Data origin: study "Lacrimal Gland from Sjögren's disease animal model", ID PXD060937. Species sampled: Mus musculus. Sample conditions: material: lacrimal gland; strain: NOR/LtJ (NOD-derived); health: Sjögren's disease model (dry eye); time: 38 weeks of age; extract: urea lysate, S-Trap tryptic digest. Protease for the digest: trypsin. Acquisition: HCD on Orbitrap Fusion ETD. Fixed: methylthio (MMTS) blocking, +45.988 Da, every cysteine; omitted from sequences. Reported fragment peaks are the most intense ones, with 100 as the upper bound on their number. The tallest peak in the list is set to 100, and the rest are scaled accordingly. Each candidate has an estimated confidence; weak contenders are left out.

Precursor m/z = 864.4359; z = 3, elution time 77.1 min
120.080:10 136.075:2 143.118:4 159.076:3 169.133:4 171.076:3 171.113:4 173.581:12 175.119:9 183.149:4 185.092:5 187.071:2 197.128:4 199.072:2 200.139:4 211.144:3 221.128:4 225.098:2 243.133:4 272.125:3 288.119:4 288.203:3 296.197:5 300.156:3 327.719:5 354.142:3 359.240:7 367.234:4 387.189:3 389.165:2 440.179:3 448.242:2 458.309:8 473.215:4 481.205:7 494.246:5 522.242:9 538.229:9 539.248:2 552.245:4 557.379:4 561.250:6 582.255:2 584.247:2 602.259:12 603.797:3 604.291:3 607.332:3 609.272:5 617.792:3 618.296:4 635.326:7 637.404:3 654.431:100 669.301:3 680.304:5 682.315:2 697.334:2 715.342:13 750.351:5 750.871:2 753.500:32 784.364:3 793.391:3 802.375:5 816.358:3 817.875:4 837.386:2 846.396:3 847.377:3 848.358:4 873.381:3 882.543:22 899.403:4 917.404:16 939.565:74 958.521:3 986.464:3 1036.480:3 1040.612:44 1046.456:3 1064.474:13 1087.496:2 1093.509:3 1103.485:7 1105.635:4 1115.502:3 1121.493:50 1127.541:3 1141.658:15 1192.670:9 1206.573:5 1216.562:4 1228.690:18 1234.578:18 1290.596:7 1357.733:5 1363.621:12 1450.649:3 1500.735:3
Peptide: TFSHELSDFGLESTTGEVPVVAIR, 99%
Mods: none | Elemental formula: C115H179N29O39 | Intensity explained: 77% | Residues the ladder does not order: T1-H4
Fragment ions:
120.080: F immonium
143.118: internal GL-CO
159.076: internal TG
169.133: internal VP-CO
171.113: internal GL
175.119: y(1)
187.071: internal GE
197.128: internal VP
221.128: a(2)
225.098: internal SH
243.133: internal EL
288.119: internal TGE
288.203: y(2)
296.197: internal VPV
300.156: internal GLE
327.719: y(6)++
354.142: internal SHE
359.240: y(3)
367.234: internal PVVA
387.189: internal GLES
389.165: internal TTGE
458.309: y(4)
473.215: b(4)
552.245: b(10)-H2O++
557.379: y(5)
561.250: b(10)++
584.247: b(5)-H2O
602.259: b(5)
617.792: b(11)++
618.296: b(11)++ iso1
637.404: y(6)-NH3
654.431: y(6)
682.315: b(12)++
697.334: b(6)-H2O
715.342: b(6)
753.500: y(7)
784.364: b(7)-H2O
802.375: b(7)
817.875: b(15)-H2O++
882.543: y(8)
917.404: b(8)
939.565: y(9)
1036.480: a(9)
1040.612: y(10)
1046.456: b(9)-H2O
1064.474: b(9)
1103.485: b(10)-H2O
1121.493: b(10)
1141.658: y(11)
1216.562: b(11)-H2O
1228.690: y(12)
1234.578: b(11)
1357.733: y(13)
1363.621: b(12)
1450.649: b(13)